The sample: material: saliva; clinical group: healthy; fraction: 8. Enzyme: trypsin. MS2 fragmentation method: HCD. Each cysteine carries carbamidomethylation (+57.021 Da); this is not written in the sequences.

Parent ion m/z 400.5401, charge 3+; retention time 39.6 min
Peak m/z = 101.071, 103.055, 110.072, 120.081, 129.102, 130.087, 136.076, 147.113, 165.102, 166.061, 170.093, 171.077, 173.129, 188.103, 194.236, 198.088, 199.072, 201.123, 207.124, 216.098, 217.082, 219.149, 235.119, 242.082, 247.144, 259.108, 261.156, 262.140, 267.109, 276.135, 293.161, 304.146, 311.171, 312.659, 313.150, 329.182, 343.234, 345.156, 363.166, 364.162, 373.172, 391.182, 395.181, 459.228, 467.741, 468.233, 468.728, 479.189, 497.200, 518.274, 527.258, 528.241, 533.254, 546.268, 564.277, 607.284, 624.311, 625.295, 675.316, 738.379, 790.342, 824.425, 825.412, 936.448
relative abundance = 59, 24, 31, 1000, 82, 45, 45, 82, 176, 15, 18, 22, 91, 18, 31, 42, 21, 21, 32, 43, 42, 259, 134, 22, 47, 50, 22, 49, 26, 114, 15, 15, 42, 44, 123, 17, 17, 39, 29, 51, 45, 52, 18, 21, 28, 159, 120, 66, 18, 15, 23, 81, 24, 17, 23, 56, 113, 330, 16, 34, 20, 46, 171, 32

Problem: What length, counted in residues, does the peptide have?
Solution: A total of 10 residues.

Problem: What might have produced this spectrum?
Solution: {"VFQSLPHEN(deam)K": "high, 99%"}

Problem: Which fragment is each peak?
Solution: 101.071 imm. Q, 110.072 imm. H, 120.081 imm. F, 129.102 y1-H2O+, 130.087 y1-NH3+, 147.113 y1+, 173.129 internal-SL-CO, 188.103 internal-QS-CO, 198.088 internal-QS-H2O, 201.123 internal-SL, 207.124 internal-PH-CO, 216.098 internal-QS, 219.149 a2+, 235.119 internal-PH, 247.144 b2+, 262.140 y2+, 267.109 internal-HE, 276.135 internal-FQ, 304.146 y5-H2O++, 311.171 internal-QSL-H2O, 313.150 y5++, 329.182 internal-QSL, 345.156 internal-FQS-H2O, 363.166 internal-FQS, 364.162 internal-PHE, 373.172 y3-H2O+, 391.182 y3+, 468.233 y8-H2O++, 468.728 y8-NH3++, 479.189 internal-PHEN(deam), 527.258 b9++, 528.241 y4+, 607.284 y5-H2O+, 625.295 y5+, 738.379 y6+, 825.412 y7+, 936.448 y8-NH3+